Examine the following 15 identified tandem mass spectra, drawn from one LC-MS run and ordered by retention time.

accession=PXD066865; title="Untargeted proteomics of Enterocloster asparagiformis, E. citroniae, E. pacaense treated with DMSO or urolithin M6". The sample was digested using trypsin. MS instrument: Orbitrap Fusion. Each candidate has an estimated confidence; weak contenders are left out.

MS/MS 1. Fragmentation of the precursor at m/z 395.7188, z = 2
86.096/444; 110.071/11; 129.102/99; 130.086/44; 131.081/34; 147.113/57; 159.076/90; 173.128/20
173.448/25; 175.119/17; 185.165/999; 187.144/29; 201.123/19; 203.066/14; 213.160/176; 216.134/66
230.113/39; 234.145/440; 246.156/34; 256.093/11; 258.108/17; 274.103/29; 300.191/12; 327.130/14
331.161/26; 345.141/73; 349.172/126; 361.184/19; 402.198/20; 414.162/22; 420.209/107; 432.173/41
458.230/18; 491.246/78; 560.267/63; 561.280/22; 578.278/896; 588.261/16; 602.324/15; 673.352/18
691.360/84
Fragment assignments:
m/z 147.113: y1 +K
m/z 234.145: y2 +S
m/z 349.172: y3 +D
m/z 420.209: y4 +A
m/z 491.246: y5 +A
m/z 578.278: y6 +S
m/z 691.360: y7 +I
m/z 213.160: b2 +VI
m/z 300.191: b3 +S
m/z 129.102: y1-18
m/z 130.086: y1-17
m/z 216.134: y2-18
m/z 331.161: y3-18
m/z 402.198: y4-18
m/z 560.267: y6-18
m/z 673.352: y7-18
m/z 185.165: a2
m/z 131.081: internal SA-28
m/z 159.076: internal SA
m/z 173.128: internal IS-28
m/z 201.123: internal IS
m/z 203.066: internal DS
m/z 230.113: internal SAA
m/z 256.093: internal ADS-18
m/z 258.108: internal AAD
m/z 274.103: internal ADS
m/z 345.141: internal SAAD
m/z 86.096: L/I immonium
Peptide: VISAADSK, 0.99
Chemical formula: C33H59N9O13; Monoisotopic mass: 789.4232 Da; Protein: Acetate kinase (ackA, A0ABV1D7H4); Observed mass: 789.423 Da; Order taken from the database: none

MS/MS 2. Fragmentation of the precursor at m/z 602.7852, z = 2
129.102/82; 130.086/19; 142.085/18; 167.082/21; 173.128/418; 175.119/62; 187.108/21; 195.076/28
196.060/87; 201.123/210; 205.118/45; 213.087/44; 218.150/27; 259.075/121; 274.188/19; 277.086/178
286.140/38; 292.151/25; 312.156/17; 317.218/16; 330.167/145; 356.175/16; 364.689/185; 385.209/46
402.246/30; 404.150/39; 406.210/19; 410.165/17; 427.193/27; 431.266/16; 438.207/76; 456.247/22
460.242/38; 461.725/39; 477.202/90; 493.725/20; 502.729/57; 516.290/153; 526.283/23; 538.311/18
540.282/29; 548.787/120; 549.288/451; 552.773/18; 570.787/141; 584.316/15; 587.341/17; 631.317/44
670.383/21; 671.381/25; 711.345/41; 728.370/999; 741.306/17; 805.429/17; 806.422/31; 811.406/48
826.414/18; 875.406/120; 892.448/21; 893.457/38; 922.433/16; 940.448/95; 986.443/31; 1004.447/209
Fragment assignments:
m/z 175.119: y1 +R
m/z 274.188: y2 +V
m/z 402.246: y4 +GA
m/z 516.290: y5 +N
m/z 631.317: y6 +D
m/z 728.370: y7 +P
m/z 364.689: y7^2
m/z 875.406: y8 +M(ox)
m/z 438.207: y8^2
m/z 1004.447: y9 +E
m/z 502.729: y9^2
m/z 201.123: b2 +TV
m/z 330.167: b3 +E
m/z 477.202: b4 +M(ox)
m/z 711.345: y7-17
m/z 356.175: y7-17^2
m/z 811.406: y8-64
m/z 406.210: y8-64^2
m/z 940.448: y9-64
m/z 986.443: y9-18
m/z 493.725: y9-18^2
m/z 312.156: b3-18
m/z 173.128: a2
m/z 570.787: precursor-64^2
m/z 213.087: internal PD
m/z 259.075: internal EM(ox)-18
m/z 277.086: internal EM(ox)
Peptide: TVEM(ox)PDNGAVR, 0.99
Chemical formula: C48H81N15O19S; Monoisotopic mass: 1203.5554 Da; Observed mass: 1203.556 Da; Order taken from the database: T1-V2, G8-A9

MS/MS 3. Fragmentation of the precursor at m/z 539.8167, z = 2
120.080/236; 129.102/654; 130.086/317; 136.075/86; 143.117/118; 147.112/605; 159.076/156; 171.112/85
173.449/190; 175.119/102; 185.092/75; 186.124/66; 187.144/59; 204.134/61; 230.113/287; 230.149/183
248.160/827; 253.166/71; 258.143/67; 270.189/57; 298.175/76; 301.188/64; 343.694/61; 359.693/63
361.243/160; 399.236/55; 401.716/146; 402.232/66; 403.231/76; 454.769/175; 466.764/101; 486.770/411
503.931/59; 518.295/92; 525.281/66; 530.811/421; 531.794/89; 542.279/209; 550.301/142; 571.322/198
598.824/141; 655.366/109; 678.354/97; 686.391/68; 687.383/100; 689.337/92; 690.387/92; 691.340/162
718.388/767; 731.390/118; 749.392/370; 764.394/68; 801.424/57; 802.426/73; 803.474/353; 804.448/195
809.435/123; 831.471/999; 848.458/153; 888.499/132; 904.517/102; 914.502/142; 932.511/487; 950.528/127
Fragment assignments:
m/z 147.112: y1 +K
m/z 248.160: y2 +T
m/z 361.243: y3 +L
m/z 809.435: y7
m/z 270.189: b2 +LR
m/z 399.236: b3 +E
m/z 571.322: b5 +TA
m/z 718.388: b6 +F
m/z 359.693: b6^2
m/z 831.471: b7 +L
m/z 932.511: b8 +T
m/z 466.764: b8^2
m/z 129.102: y1-18
m/z 130.086: y1-17
m/z 230.149: y2-18
m/z 253.166: b2-17
m/z 914.502: b8-18
m/z 690.387: a6
m/z 803.474: a7
m/z 904.517: a8
m/z 530.811: precursor-18^2
m/z 120.080: F immonium
Peptide: LRETAFLTK, 0.99
Chemical formula: C49H83N13O14; Monoisotopic mass: 1077.6182 Da; Observed mass: 1077.619 Da; Order taken from the database: L1-R2, T4-A5

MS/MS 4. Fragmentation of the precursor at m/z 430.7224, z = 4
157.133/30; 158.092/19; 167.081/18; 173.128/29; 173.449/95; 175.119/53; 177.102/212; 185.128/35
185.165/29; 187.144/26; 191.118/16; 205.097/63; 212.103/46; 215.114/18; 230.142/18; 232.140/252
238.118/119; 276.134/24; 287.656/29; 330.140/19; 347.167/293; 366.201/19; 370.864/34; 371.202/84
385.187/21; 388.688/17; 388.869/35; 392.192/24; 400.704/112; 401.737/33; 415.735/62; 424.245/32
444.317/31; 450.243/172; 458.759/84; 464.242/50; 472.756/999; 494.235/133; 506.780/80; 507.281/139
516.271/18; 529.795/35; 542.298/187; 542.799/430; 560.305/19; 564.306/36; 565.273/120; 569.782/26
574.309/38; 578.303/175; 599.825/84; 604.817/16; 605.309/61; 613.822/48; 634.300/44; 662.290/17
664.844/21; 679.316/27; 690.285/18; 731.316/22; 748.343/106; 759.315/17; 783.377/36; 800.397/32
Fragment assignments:
m/z 175.119: y1 +R
m/z 232.140: y2 +G
m/z 347.167: y3 +D
m/z 494.235: y4 +F
m/z 565.273: y5 +A
m/z 679.316: y6 +N
m/z 388.688: y7^2 +P
m/z 371.202: b3 +VRD
m/z 366.201: b6^2 +FRG
m/z 415.735: b7^2 +V
m/z 472.756: b8^2 +N
m/z 578.303: b10^2 +PN
m/z 613.822: b11^2 +A
m/z 158.092: y1-17
m/z 215.114: y2-17
m/z 330.140: y3-17
m/z 662.290: y6-17
m/z 177.102: b3-18^2
m/z 464.242: b8-17^2
m/z 604.817: b11-18^2
m/z 605.309: b11-17^2
m/z 212.103: internal NP
Peptide: VRDFRGVNPNAFDGR, 0.99
Chemical formula: C74H114N26O22; Monoisotopic mass: 1718.8601 Da; Observed mass: 1718.860 Da; Order taken from the database: V1-D3, F4-G6

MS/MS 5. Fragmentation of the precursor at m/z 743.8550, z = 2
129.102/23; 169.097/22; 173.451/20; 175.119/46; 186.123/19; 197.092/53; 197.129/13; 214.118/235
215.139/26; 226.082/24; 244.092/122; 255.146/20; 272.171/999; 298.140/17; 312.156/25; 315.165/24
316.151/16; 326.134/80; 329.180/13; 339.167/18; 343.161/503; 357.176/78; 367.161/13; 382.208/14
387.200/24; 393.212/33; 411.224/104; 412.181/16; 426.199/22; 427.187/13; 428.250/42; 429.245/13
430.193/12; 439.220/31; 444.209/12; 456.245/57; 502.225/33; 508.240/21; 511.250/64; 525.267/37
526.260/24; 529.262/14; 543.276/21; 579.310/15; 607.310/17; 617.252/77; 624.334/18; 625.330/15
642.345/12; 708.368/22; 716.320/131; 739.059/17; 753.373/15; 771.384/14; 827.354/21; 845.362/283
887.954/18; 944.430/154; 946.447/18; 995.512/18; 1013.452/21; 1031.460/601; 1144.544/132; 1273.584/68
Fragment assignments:
m/z 175.119: y1 +R
m/z 272.171: y2 +P
m/z 387.200: y3 +D
m/z 502.225: y4 +D
m/z 617.252: y5 +D
m/z 716.320: y6 +V
m/z 845.362: y7 +E
m/z 944.430: y8 +V
m/z 1031.460: y9 +S
m/z 1144.544: y10 +I
m/z 1273.584: y11 +E
m/z 214.118: b2 +VN
m/z 343.161: b3 +E
m/z 456.245: b4 +I
m/z 543.276: b5 +S
m/z 642.345: b6 +V
m/z 771.384: b7 +E
m/z 255.146: y2-17
m/z 827.354: y7-18
m/z 1013.452: y9-18
m/z 197.092: b2-17
m/z 326.134: b3-17
m/z 439.220: b4-17
m/z 525.267: b5-18
m/z 624.334: b6-18
m/z 753.373: b7-18
m/z 186.123: a2
m/z 315.165: a3
m/z 428.250: a4
m/z 226.082: internal NE-18
m/z 244.092: internal NE
m/z 298.140: internal SVE-18
m/z 316.151: internal SVE
m/z 339.167: internal NEI-18
m/z 357.176: internal NEI
m/z 444.209: internal NEIS
Peptide: VNEISVEVDDDPR, 0.99
Chemical formula: C61H99N17O26; Monoisotopic mass: 1485.6947 Da; Observed mass: 1485.695 Da; Order taken from the database: V1-N2

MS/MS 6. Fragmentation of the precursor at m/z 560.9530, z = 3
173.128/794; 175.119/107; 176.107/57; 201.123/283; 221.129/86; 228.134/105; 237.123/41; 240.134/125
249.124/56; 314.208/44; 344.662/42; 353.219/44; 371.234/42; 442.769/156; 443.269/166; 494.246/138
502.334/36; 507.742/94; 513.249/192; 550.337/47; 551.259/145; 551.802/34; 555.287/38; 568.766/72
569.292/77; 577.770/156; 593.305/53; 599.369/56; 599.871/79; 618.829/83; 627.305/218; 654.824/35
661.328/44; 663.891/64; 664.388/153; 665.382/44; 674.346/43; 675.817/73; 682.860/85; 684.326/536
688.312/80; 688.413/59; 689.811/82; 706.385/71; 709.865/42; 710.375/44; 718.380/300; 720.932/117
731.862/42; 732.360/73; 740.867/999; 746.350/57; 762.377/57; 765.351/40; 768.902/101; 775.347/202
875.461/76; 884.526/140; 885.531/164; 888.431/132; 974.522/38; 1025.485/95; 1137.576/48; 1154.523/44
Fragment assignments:
m/z 175.119: y1 +R
m/z 551.259: y5
m/z 688.312: y6 +H
m/z 344.662: y6^2
m/z 775.347: y7 +S
m/z 888.431: y8 +L
m/z 1025.485: y9 +H
m/z 513.249: y9^2
m/z 1154.523: y10 +E
m/z 577.770: y10^2
m/z 627.305: y11^2 +V
m/z 684.326: y12^2 +N
m/z 740.867: y13^2 +L
m/z 494.246: y13^3
m/z 201.123: b2 +SI
m/z 314.208: b3 +L
m/z 568.766: y10-18^2
m/z 675.817: y12-17^2
m/z 731.862: y13-18^2
m/z 732.360: y13-17^2
m/z 173.128: a2
m/z 228.134: internal LN
Peptide: SILNVEHLSHGFGDR, 0.99
Chemical formula: C73H113N23O23; Monoisotopic mass: 1679.8380 Da; Observed mass: 1679.837 Da; Order taken from the database: S1-I2, G11-D14

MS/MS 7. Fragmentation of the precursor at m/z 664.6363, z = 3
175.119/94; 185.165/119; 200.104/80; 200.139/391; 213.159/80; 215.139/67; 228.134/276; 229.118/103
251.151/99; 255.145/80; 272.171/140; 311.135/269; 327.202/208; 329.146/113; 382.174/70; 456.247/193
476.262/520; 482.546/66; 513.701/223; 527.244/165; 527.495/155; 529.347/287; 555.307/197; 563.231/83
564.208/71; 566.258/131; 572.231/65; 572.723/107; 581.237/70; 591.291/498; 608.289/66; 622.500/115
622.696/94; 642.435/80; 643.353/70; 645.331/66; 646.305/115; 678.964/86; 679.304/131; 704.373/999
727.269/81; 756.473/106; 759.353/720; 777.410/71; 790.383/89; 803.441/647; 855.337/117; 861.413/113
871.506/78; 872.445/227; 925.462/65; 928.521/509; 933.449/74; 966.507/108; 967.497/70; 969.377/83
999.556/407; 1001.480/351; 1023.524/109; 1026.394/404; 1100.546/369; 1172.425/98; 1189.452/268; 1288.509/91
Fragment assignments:
m/z 175.119: y1 +R
m/z 272.171: y2 +P
m/z 476.262: y4 +GF
m/z 591.291: y5 +D
m/z 704.373: y6 +L
m/z 803.441: y7 +V
m/z 966.507: y8 +Y
m/z 1023.524: y9 +G
m/z 251.151: b2 +IH
m/z 566.258: b5 +EAD
m/z 727.269: b6 +C[+58.0055]
m/z 855.337: b7 +Q
m/z 969.377: b8 +N
m/z 1026.394: b9 +G
m/z 513.701: b9^2
m/z 1189.452: b10 +Y
m/z 1288.509: b11 +V
m/z 255.145: y2-17
m/z 1172.425: b10-17
Peptide: IHEADC[+58.0055]QNGYVLDGFPR, 0.90
Protein: Adenylate kinase (adk, A0A3E2V8J1); Observed mass: 1990.887 Da

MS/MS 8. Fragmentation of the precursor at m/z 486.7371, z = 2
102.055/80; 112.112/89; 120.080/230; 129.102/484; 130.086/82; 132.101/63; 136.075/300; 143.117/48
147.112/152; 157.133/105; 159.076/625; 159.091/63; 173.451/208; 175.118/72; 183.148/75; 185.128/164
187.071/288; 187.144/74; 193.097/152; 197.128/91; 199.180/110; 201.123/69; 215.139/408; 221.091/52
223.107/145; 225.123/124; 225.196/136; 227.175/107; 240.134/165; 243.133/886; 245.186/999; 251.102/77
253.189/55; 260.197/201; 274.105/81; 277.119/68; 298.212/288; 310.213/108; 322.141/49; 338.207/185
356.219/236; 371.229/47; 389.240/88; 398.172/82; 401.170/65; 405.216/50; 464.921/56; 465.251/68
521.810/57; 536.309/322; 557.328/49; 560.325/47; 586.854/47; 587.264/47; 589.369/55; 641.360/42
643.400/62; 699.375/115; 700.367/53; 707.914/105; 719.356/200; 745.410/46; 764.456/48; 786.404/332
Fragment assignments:
m/z 132.101: y1 +L
m/z 260.197: y2 +K
m/z 389.240: y3 +E
m/z 536.309: y4 +F
m/z 699.375: y5 +Y
m/z 786.404: y6 +S
m/z 187.071: b2 +DA
m/z 274.105: b3 +S
m/z 371.229: y3-18
m/z 159.076: a2
m/z 322.141: internal ASY
m/z 398.172: internal SYF
m/z 405.216: internal FEK
m/z 102.055: E immonium
m/z 120.080: F immonium
m/z 136.075: Y immonium
Peptide: DASYFEKL, 0.99
Chemical formula: C45H65N9O15; Monoisotopic mass: 971.4600 Da; Protein: Rubredoxin (CLOSTASPAR_00250, C0CTF2); Observed mass: 971.460 Da; Order taken from the database: D1-A2

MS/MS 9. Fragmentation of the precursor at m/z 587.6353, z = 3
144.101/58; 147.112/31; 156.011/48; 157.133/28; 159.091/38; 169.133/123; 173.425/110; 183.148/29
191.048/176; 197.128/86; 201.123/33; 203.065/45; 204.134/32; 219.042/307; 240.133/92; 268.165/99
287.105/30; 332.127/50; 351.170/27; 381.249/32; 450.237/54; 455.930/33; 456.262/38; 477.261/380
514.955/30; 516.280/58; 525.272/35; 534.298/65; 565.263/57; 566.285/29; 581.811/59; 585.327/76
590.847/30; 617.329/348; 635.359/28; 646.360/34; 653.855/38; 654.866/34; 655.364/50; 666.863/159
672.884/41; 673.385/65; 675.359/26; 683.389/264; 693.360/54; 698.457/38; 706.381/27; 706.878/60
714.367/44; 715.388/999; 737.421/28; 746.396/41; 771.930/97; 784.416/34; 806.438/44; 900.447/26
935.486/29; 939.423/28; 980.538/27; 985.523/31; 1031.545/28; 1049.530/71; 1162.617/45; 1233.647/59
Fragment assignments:
m/z 147.112: y1 +K
m/z 204.134: y2 +G
m/z 351.170: y3 +M[+15.9949]
m/z 450.237: y4 +V
m/z 565.263: y5 +D
m/z 693.360: y6 +K
m/z 806.438: y7 +L
m/z 935.486: y8 +E
m/z 1049.530: y9 +N
m/z 525.272: y9^2
m/z 1162.617: y10 +L
m/z 581.811: y10^2
m/z 1233.647: y11 +A
m/z 617.329: y11^2
m/z 666.863: y12^2 +V
m/z 715.388: y13^2 +P
m/z 477.261: y13^3
m/z 771.930: y14^2 +L
m/z 514.955: y14^3
m/z 219.042: b2 +GC[+58.0055]
m/z 332.127: b3 +L
m/z 585.327: y11-64^2
m/z 683.389: y13-64^2
m/z 706.381: y13-18^2
m/z 706.878: y13-17^2
m/z 191.048: a2
m/z 169.133: internal PV-28
m/z 197.128: internal PV
m/z 268.165: internal PVA
m/z 381.249: internal LPVA
Peptide: GC[+58.0055]LPVALNELKDVM[+15.9949]GK, 0.90
Observed mass: 1759.884 Da

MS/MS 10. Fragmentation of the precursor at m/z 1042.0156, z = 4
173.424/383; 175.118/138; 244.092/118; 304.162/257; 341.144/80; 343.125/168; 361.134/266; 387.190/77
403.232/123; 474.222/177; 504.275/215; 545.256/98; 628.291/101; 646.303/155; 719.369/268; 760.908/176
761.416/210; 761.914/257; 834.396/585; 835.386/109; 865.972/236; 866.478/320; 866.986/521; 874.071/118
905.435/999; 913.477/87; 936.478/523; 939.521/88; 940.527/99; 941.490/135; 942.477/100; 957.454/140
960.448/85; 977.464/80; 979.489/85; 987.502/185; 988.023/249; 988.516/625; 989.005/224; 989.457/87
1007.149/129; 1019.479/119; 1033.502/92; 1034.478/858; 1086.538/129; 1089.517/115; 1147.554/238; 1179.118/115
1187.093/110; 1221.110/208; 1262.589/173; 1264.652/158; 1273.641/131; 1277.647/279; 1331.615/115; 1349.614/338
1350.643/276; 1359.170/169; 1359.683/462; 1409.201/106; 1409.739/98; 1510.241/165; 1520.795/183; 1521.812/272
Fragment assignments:
m/z 175.118: y1 +R
m/z 304.162: y2 +E
m/z 403.232: y3 +V
m/z 504.275: y4 +T
m/z 719.369: y6 +NT
m/z 834.396: y7 +D
m/z 905.435: y8 +A
m/z 1034.478: y9 +E
m/z 1147.554: y10 +L
m/z 1262.589: y11 +D
m/z 1349.614: y12 +S
m/z 361.134: b4
m/z 474.222: b5 +I
m/z 545.256: b6 +A
m/z 646.303: b7 +T
m/z 941.490: b19^2
m/z 1221.110: b25^2
m/z 1277.647: b26^2 +L
m/z 1359.170: b27^2 +Y
m/z 1331.615: y12-18
m/z 343.125: b4-18
m/z 628.291: b7-18
m/z 1359.683: b27^2 M+1
Peptide: SDSAIATPDDLKGKVVGVQQGTTGDLYVSDLEADNTTVER, 0.90
Chemical formula: C175H286N48O69; Monoisotopic mass: 4164.0346 Da; Protein: ABC transporter, substrate-binding protein, family 3 (CLOSTASPAR_04848, C0D6F1); Observed mass: 4164.033 Da; Order taken from the database: S1-A4, P8-Q19, Q20-D25, N35-T36

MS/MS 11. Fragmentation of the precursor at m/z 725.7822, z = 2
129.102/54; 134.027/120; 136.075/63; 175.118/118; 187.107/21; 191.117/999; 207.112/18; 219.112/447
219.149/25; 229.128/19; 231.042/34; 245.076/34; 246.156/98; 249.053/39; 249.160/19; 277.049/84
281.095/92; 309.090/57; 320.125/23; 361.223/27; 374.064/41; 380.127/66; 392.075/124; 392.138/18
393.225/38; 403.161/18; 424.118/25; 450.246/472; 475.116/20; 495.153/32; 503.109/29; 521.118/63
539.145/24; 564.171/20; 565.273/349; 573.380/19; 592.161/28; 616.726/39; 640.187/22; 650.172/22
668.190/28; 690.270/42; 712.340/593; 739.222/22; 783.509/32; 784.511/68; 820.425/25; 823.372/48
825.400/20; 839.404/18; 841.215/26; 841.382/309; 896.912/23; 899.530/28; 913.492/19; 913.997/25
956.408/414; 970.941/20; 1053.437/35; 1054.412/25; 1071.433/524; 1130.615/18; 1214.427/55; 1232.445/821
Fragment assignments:
m/z 175.118: y1 +R
m/z 246.156: y2 +A
m/z 393.225: y3 +F
m/z 450.246: y4 +G
m/z 565.273: y5 +D
m/z 712.340: y6 +F
m/z 841.382: y7 +E
m/z 956.408: y8 +D
m/z 1071.433: y9 +D
m/z 1232.445: y10 +C[+58.0055]
m/z 616.726: y10^2
m/z 690.270: y11^2 +F
m/z 219.112: b2 +AF
m/z 380.127: b3 +C[+58.0055]
m/z 495.153: b4 +D
m/z 739.222: b6 +DE
m/z 229.128: y2-17
m/z 823.372: y7-18
m/z 1054.412: y9-17
m/z 191.117: a2
m/z 245.076: internal DE
m/z 249.053: internal C[+58.0055]D-28
m/z 277.049: internal C[+58.0055]D
m/z 281.095: internal FC[+58.0055]-28
m/z 309.090: internal FC[+58.0055]
m/z 320.125: internal FDG
m/z 392.075: internal C[+58.0055]DD
m/z 424.118: internal FC[+58.0055]D
m/z 521.118: internal C[+58.0055]DDE
m/z 539.145: internal FC[+58.0055]DD
Peptide: AFC[+58.0055]DDEFDGFAR, 0.90
Protein: 2,3-bisphosphoglycerate-independent phosphoglycerate mutase (gpmI, C0CYP2); Observed mass: 1449.550 Da

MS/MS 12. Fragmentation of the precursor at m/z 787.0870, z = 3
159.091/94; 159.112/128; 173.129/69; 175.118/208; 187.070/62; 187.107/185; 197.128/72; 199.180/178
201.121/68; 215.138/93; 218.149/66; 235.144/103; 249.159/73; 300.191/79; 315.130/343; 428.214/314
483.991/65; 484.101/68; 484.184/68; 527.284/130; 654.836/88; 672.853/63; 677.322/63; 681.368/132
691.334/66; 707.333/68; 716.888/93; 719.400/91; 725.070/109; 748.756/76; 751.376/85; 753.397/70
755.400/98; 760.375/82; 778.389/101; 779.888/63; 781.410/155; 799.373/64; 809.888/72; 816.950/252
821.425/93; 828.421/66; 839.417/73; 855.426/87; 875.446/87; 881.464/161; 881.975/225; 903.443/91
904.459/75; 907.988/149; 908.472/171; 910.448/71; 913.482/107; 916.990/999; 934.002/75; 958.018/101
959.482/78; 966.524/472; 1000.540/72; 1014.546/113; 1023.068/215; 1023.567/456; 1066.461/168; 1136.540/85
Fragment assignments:
m/z 175.118: y1 +R
m/z 681.368: y11^2
m/z 716.888: y12^2 +A
m/z 816.950: y14^2 +SI
m/z 881.464: y15^2 +E
m/z 916.990: y16^2 +A
m/z 966.524: y17^2 +V
m/z 1023.068: y18^2 +L
m/z 725.070: y19^3 +Q
m/z 187.070: b2 +DA
m/z 315.130: b3 +Q
m/z 428.214: b4 +L
m/z 527.284: b5 +V
m/z 672.853: y11-17^2
m/z 907.988: y16-18^2
m/z 908.472: y16-17^2
m/z 958.018: y17-17^2
m/z 1014.546: y18-17^2
m/z 910.448: b9-17
m/z 839.417: b16-18^2
m/z 781.410: precursor-17^3
m/z 159.112: internal VS-28
m/z 173.129: internal SI-28
m/z 187.107: internal VS
m/z 201.121: internal SI
m/z 1023.567: y18^2 M+1
Peptide: DAQLVAESIAGQLENRVSFRR, 0.90
Chemical formula: C100H167N33O33; Monoisotopic mass: 2358.2404 Da; Protein: Small ribosomal subunit protein uS3 (rpsC, A0A3E2V8G9); Observed mass: 2358.239 Da; Order taken from the database: D1-A2, S8-I9, G11-R20

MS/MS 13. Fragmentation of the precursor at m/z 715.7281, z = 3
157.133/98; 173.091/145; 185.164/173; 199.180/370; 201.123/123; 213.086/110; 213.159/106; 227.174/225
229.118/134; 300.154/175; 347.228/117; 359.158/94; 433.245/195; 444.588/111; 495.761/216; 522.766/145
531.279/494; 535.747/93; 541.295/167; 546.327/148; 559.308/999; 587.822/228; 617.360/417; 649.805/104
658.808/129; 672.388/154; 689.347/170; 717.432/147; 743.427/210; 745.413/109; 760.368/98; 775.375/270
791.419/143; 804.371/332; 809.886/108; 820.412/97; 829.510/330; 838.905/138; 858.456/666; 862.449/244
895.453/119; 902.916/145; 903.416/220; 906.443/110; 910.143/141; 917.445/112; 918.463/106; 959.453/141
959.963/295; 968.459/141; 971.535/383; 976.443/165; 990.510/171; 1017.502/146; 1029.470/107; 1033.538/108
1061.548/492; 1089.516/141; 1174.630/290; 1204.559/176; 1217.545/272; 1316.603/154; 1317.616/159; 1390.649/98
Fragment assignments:
m/z 347.228: y3 +TVK
m/z 559.308: y5 +PD
m/z 672.388: y6 +I
m/z 743.427: y7 +A
m/z 858.456: y8 +D
m/z 971.535: y9 +I
m/z 791.419: b6
m/z 862.449: b7 +A
m/z 990.510: b8 +Q
m/z 495.761: b8^2
m/z 1061.548: b9 +A
m/z 531.279: b9^2
m/z 1174.630: b10 +L
m/z 587.822: b10^2
m/z 541.295: y5-18
m/z 522.766: b9-17^2
m/z 300.154: internal IDA
Peptide: LYRPFNAQALIDAIPDTVK, 0.99
Chemical formula: C99H157N25O28; Monoisotopic mass: 2144.1630 Da; Protein: Pyruvate:ferredoxin (Flavodoxin) oxidoreductase (nifJ, A0ABV1D9L2); Observed mass: 2144.162 Da; Order taken from the database: L1-N6, P15-D16, T17-K19

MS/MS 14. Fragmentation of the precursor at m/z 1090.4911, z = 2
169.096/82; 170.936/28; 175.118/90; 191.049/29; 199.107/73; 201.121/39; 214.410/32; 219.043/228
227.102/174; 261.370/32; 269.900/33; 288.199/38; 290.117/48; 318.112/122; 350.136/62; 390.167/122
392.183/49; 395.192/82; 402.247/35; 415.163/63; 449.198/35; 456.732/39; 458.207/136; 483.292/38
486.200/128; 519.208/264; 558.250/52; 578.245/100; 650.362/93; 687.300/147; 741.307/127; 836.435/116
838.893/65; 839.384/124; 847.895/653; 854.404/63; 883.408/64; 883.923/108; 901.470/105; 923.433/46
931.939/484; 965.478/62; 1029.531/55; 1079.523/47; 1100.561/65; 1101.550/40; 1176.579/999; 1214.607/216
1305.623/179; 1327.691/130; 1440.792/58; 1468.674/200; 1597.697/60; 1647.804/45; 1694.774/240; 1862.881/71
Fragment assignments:
m/z 175.118: y1 +R
m/z 288.199: y2 +I
m/z 650.362: y5 +TNF
m/z 836.435: y6 +W
m/z 965.478: y7 +E
m/z 1079.523: y8 +N
m/z 1176.579: y9 +P
m/z 1305.623: y10 +E
m/z 1468.674: y11 +Y
m/z 1597.697: y12 +E
m/z 1694.774: y13 +P
m/z 847.895: y13^2
m/z 883.408: y14^2 +A
m/z 1862.881: y15 +P
m/z 931.939: y15^2
m/z 219.043: b2 +C[+58.0055]G
m/z 318.112: b3 +V
m/z 415.163: b4 +P
m/z 486.200: b5 +A
m/z 838.893: y13-18^2
m/z 839.384: y13-17^2
m/z 923.433: y15-17^2
m/z 191.049: a2
m/z 290.117: a3
m/z 458.207: a5
m/z 169.096: internal PA
m/z 199.107: internal PE-28
m/z 227.102: internal PE
m/z 390.167: internal PEY
m/z 395.192: internal PAPE
m/z 519.208: internal PEYE
m/z 558.250: internal PAPEY
m/z 687.300: internal PAPEYE
Peptide: C[+58.0055]GVPAPEYEPNEWTNFIR, 0.90
Protein: Flavin reductase (CLOSTASPAR_03779, C0D3D8); Observed mass: 2178.968 Da

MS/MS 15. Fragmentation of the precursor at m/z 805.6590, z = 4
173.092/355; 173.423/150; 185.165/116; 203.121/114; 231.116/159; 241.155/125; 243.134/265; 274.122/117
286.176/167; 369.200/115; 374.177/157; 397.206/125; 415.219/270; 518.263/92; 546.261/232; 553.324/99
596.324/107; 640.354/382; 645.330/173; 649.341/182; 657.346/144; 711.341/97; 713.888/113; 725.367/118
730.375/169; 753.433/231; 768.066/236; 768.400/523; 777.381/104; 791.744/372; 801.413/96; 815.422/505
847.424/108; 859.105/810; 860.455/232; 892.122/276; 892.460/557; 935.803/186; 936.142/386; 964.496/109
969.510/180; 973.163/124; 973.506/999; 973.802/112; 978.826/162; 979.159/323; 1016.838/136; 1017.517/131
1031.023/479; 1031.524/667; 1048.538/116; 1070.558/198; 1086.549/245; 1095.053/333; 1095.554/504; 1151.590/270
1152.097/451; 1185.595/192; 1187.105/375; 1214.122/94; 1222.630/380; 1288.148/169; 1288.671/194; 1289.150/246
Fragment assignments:
m/z 369.200: y3 +GHR
m/z 553.324: y5 +AI
m/z 640.354: y6 +S
m/z 753.433: y7 +I
m/z 969.510: y9 +SE
m/z 1070.558: y10 +T
m/z 1185.595: y11 +D
m/z 657.346: y12^2 +K
m/z 713.888: y13^2 +I
m/z 860.455: y16^2 +HGV
m/z 973.506: y18^2 +PE
m/z 649.341: y18^3
m/z 1031.023: y19^2 +D
m/z 1095.053: y20^2 +Q
m/z 730.375: y20^3
m/z 1151.590: y21^2 +L
m/z 768.066: y21^3
m/z 1187.105: y22^2 +A
m/z 791.744: y22^3
m/z 1222.630: y23^2 +A
m/z 815.422: y23^3
m/z 1288.148: y24^2 +M
m/z 859.105: y24^3
m/z 892.122: y25^3 +V
m/z 935.803: y26^3 +M
m/z 978.826: y27^3 +E
m/z 173.092: b2 +TA
m/z 286.176: b3 +I
m/z 415.219: b4 +E
m/z 546.261: b5 +M
m/z 645.330: b6 +V
m/z 1031.524: b10
m/z 964.496: y18-18^2
m/z 1086.549: y20-17^2
m/z 1214.122: y23-17^2
m/z 397.206: b4-18
m/z 518.263: a5
m/z 801.413: precursor-17^4
m/z 203.121: internal MV-28
m/z 231.116: internal MV
m/z 243.134: internal IE
m/z 274.122: internal MAA
m/z 374.177: internal IEM
m/z 768.400: y21^3 M+1
m/z 892.460: y25^3 M+1
m/z 936.142: y26^3 M+1
m/z 979.159: y27^3 M+1
m/z 1095.554: y20^2 M+1
m/z 1152.097: y21^2 M+1
Peptide: TAIEMVMAALQDPEHGVIKDTSEISAIGHR, 0.99
Chemical formula: C137H227N39O46S2; Monoisotopic mass: 3218.6064 Da; Protein: butyrate kinase (ackA, C0D054); Observed mass: 3218.607 Da; Order taken from the database: T1-A2, P13-E14, H15-V17, S22-E23, A26-I27, G28-R30